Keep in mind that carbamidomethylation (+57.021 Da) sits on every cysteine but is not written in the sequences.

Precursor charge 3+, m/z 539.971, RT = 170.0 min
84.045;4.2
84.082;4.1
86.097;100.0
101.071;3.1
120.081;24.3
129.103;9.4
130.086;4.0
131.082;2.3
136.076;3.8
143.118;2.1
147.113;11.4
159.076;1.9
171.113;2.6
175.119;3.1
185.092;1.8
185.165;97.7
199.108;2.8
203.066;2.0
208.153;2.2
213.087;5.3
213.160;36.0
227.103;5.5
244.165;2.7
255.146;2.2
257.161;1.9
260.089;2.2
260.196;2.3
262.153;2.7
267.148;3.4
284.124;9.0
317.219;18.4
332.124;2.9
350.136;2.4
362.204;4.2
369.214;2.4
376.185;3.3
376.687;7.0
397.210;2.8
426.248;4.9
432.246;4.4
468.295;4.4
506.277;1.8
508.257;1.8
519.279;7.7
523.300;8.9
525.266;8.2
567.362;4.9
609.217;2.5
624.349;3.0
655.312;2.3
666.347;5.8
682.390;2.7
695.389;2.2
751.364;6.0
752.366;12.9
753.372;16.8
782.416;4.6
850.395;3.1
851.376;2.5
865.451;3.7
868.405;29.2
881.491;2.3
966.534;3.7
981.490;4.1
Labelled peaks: 84.045 is immonium Q-17; 86.097 is immonium L/I; 101.071 is immonium Q; 131.082 is internal-SA-28; 159.076 is internal-SA; 175.119 is y1; 185.092 is internal-PD-28; 185.165 is a2; 199.108 is internal-TP; 213.087 is internal-PD; 213.160 is b2; 255.146 is y2-17; 262.153 is y5^2; 284.124 is internal-PDA; 397.210 is internal-LPDA; 426.248 is y4; 432.246 is y9-18^2; 506.277 is y5-17; 523.300 is y5; 525.266 is internal-PDALQ; 624.349 is y6; 695.389 is y7; 782.416 is y8; 881.491 is y9
Candidate: VLPDALQVSATPPGPR 99%
Chemical formula: C72H120N20O22 | Calculated mass: 1616.8886 Da | Intensity explained: 57% | Bonds covered: 8 of 15 | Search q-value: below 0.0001 | Precursor neutral mass: 1616.891 Da | Stretches of unproven order: V1-L2, P3-Q7, P13-P15
Probably mixed in: IGGGIDVPVPR (2+, m/z 540.31): 171.113 is b2; 468.295 is y4; 567.362 is y5; 682.390 is y6; 966.534 is y10

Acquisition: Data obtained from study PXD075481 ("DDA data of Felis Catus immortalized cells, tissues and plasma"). Sample: Felis catus. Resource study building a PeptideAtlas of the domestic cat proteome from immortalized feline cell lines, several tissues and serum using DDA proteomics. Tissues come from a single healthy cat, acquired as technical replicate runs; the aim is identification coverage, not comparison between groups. The sample: material: brain tissue; health: healthy. Enzyme: trypsin. Mass spectrometer Q Exactive HF, fragmentation HCD.